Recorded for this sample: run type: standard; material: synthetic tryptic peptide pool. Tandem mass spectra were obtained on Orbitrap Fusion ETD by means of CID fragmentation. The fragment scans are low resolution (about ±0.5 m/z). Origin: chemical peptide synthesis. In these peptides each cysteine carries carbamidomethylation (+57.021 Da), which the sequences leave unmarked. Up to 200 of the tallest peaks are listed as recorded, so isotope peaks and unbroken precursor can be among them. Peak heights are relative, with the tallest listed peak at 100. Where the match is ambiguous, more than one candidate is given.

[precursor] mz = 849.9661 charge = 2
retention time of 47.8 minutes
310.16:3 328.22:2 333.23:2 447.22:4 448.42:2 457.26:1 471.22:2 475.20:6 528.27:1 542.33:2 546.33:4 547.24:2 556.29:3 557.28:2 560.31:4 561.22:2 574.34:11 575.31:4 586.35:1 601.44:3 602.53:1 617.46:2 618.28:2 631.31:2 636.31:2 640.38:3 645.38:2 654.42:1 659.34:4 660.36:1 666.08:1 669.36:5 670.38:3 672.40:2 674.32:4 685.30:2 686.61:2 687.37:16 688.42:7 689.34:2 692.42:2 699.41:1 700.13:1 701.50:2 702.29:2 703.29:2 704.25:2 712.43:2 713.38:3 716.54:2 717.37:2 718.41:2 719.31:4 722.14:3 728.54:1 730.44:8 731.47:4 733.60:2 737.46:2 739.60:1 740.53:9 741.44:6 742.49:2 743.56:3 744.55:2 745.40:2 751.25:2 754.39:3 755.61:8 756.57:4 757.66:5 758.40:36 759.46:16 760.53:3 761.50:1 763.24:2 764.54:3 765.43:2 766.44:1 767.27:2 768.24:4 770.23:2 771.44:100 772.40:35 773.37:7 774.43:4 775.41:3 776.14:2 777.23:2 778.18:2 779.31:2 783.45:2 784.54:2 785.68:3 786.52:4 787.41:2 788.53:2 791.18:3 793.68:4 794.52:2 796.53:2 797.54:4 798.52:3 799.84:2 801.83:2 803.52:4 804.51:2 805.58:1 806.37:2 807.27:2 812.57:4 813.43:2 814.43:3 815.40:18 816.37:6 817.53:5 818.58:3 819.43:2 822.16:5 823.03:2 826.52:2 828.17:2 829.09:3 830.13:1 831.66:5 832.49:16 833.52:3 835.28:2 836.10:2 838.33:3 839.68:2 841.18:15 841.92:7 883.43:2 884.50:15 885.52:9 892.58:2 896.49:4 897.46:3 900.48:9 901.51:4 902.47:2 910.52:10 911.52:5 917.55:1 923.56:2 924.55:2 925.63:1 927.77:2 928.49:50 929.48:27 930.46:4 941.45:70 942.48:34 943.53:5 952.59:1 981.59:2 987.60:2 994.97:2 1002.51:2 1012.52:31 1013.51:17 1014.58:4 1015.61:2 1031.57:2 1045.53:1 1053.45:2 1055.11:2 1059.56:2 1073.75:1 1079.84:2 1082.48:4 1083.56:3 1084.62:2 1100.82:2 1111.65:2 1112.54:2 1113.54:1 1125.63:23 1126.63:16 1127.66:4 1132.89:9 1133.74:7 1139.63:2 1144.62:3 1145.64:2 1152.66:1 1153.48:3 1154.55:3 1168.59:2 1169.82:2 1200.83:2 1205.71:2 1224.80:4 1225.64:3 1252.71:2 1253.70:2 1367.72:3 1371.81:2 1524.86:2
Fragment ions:
  560.31 y5
  674.32 y6 +N
  771.44 y7 +P
  884.50 y8 +L
  941.45 y9 +G
  1012.52 y10 +A
  1125.63 y11 +L
  1371.81 y13 +FV
  328.22 b3 +PTE
  475.20 b4 +F
  574.34 b5 +V
  687.37 b6 +L
  758.40 b7 +A
  815.40 b8 +G
  928.49 b9 +L
  1139.63 b11 +PN
  1252.71 b12 +L
  754.39 y7-NH3
  310.16 b3-H2O
  556.29 b5-H2O
  669.36 b6-H2O
  740.53 b7-H2O
  910.52 b9-H2O
  546.33 a5
  659.34 a6
  730.44 a7
  900.48 a9
  841.18 prec-H2O^2+
  561.22 y5 iso1
  575.31 b5 iso1
  688.42 b6 iso1
  741.44 b7-H2O iso1
  759.46 b7 iso1
  772.40 y7 iso1
  816.37 b8 iso1
  885.52 y8 iso1
  911.52 b9-H2O iso1
  929.48 b9 iso1
  942.48 y9 iso1
  1013.51 y10 iso1
  1126.63 y11 iso1
Top candidate: PTEFVLAGLPNLNSAR
Match confidence: 0.99
Mods: none
Backbone bonds with an ion: 10 of 15
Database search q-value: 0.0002
Order taken from the database: P1-E3, N13-R16